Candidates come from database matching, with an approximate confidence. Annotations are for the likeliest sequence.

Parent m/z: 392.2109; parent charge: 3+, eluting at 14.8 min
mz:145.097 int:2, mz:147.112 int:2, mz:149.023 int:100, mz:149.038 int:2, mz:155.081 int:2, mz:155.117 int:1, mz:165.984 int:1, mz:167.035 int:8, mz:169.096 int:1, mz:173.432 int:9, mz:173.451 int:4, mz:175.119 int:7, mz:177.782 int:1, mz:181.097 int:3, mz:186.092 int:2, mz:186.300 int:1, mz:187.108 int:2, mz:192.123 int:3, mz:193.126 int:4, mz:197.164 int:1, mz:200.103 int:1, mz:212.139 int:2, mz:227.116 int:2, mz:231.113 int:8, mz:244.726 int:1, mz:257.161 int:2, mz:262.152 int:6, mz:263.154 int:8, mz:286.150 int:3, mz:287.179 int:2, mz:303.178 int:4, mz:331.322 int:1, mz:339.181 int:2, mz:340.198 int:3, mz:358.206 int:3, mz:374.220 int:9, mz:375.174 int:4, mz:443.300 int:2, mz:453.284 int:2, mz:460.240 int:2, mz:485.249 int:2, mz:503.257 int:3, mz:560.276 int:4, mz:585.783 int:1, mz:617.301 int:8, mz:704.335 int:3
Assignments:
* 175.119 = y1 +R
* 303.178 = y2 +Q
* 503.257 = y4 +EA
* 560.276 = y5 +G
* 617.301 = y6 +G
* 704.335 = y7 +S
* 257.161 = b3 +KAG
* 358.206 = b4 +T
* 286.150 = y2-NH3
* 485.249 = y4-H2O
* 340.198 = b4-H2O
* 453.284 = b5-H2O
Candidate sequences:
- KAGTLSGGEAQR - secure
Elemental formula: C47H83N17O18 | Calculated monoisotopic mass: 1173.6102 Da | Share of listed intensity explained: 18% | Protein match: UvrABC system protein A (uvrA, Q180Q9) | Residues: 485-496 | Organism: Clostridioides difficile | Precursor neutral mass: 1173.611 Da

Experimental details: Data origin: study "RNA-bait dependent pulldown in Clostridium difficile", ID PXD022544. The biological material was derived from Clostridioides difficile 630. Recorded for this sample: strain: 630; material: cell lysate; extract: RNA-bait pull-down eluate (streptavidin beads). Digestion: trypsin. For these measurements the instrument was Orbitrap Fusion and fragmentation was done by HCD.